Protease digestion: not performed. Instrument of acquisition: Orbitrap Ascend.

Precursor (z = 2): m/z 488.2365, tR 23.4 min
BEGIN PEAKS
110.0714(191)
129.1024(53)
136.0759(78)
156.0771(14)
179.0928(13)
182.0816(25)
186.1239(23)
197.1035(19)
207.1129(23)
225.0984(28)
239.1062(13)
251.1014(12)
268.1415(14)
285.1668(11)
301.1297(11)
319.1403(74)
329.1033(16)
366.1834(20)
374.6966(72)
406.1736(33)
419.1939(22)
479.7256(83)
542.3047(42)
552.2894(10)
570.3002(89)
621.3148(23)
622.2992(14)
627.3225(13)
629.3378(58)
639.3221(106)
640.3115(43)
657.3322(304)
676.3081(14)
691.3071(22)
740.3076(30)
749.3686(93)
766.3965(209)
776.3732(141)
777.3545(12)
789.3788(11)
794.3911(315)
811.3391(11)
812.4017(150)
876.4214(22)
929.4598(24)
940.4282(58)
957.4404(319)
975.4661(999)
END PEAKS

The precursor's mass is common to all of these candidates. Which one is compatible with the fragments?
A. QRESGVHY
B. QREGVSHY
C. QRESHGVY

B

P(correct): 99%
Peak labels: 975.4661 (precursor); 794.3911 (b7); 657.3322 (b6); 766.3965 (a7); 110.0714 (imm(H)); 776.3732 (b7-18); 639.3221 (b6-18); 570.3002 (b5); 479.7256 (precursor-17^2); 136.0759 (imm(Y)); 319.1403 (y2); 629.3378 (a6); 640.3115 (b6-17); 542.3047 (a5); 406.1736 (y3); 182.0816 (y1); 691.3071 (y6); 268.1415 (b2-17); 301.1297 (y2-18); 285.1668 (b2); 552.2894 (b5-18)